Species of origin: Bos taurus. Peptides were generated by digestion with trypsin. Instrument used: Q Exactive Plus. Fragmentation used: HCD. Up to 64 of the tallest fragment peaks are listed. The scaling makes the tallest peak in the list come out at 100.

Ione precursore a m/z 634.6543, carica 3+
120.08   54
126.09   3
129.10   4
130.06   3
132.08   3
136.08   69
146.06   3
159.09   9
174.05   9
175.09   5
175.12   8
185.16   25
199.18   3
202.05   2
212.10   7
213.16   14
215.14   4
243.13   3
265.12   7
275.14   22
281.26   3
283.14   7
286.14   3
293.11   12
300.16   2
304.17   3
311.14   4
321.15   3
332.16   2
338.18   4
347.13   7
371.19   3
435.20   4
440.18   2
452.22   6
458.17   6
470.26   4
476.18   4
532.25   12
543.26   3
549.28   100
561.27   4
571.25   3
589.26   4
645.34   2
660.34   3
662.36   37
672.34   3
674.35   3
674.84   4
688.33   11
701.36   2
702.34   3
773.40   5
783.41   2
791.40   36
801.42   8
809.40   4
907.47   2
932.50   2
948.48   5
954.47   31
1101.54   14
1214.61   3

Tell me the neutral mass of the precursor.
Subtract 1.00728 from the m/z and multiply the result by 3: 1900.941 Da.

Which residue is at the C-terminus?
It is arginine (R).

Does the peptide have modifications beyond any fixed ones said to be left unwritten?
Modified: yes (dioxidation on W6).

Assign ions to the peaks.
175.12 is y1, 338.18 is y2, 452.22 is y3, 549.28 is y4, 275.14 is y4++, 662.36 is y5, 791.40 is y6, 954.47 is y7, 1101.54 is y8, 1214.61 is y9, 213.16 is b2, 470.26 is b5, 688.33 is b6, 801.42 is b7, 948.48 is b8, 321.15 is y2-NH3, 435.20 is y3-NH3, 532.25 is y4-NH3, 645.34 is y5-NH3, 783.41 is b7-H2O, 185.16 is a2, 660.34 is a6, 212.10 is int PN, 215.14 is int LE-CO, 243.13 is int LE, 265.12 is int YE-CO, 283.14 is int FY-CO, 293.11 is int YE, 300.16 is int LEG, 304.17 is int W[Dioxidation]I-CO, 311.14 is int FY, 332.16 is int W[Dioxidation]I, 347.13 is int GAW[Dioxidation], 371.19 is int LEGA, 440.18 is int FYE, 476.18 is int EGAW[Dioxidation], 120.08 is imm F, 136.08 is imm Y, 159.09 is imm W

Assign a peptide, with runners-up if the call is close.
VLEGAW[Dioxidation]IFYELPNYR (90%)

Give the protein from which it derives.
Gamma-crystallin S (CRYGS, P06504), residues 132 to 146.

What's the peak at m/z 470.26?
m/z 470.26 is labelled b5, which refers to the first 5 residues (VLEGA), charge 1+.

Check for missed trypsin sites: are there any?
No missed cleavages.